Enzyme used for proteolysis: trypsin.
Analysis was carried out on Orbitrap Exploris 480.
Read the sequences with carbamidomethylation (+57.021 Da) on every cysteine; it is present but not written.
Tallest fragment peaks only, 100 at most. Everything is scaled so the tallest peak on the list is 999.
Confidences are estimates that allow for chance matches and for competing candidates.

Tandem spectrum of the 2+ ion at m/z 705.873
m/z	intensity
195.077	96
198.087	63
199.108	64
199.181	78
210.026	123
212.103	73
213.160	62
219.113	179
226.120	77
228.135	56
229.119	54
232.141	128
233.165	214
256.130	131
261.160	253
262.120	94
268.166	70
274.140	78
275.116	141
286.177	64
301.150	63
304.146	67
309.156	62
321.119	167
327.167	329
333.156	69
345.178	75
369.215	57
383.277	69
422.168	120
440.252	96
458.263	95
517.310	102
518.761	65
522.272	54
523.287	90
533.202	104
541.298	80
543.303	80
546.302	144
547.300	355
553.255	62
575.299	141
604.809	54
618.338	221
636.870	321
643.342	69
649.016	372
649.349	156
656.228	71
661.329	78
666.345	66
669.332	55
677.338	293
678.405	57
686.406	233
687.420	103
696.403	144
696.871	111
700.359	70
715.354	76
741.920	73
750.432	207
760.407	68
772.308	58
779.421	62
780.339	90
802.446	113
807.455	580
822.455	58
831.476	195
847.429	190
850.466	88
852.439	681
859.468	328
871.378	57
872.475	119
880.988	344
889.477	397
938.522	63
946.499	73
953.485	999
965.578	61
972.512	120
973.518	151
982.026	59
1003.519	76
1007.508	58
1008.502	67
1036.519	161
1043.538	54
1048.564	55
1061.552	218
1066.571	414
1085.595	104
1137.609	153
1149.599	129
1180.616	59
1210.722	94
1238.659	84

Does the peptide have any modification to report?
No, there is none to report.

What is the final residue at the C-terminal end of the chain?
R, that is, arginine.

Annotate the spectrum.
y9 953.485 | y8 852.439 | y10 1066.571 | y5 547.300 | b4-H2O 327.167 | y6 618.338 | y11 1137.609 | b3-H2O 256.130 | y2 232.141 | p-H2O²⁺ 696.871 | b5-H2O 440.252 | b5 458.263 | y12 1238.659 | b6-H2O 541.298 | b3 274.140 | b4 345.178 | TAL-H2O internal 268.166 | TAL internal 286.177 | y10-H2O 1048.564

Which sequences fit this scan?
TATALTFSAPAFGR
Reliability: 0.99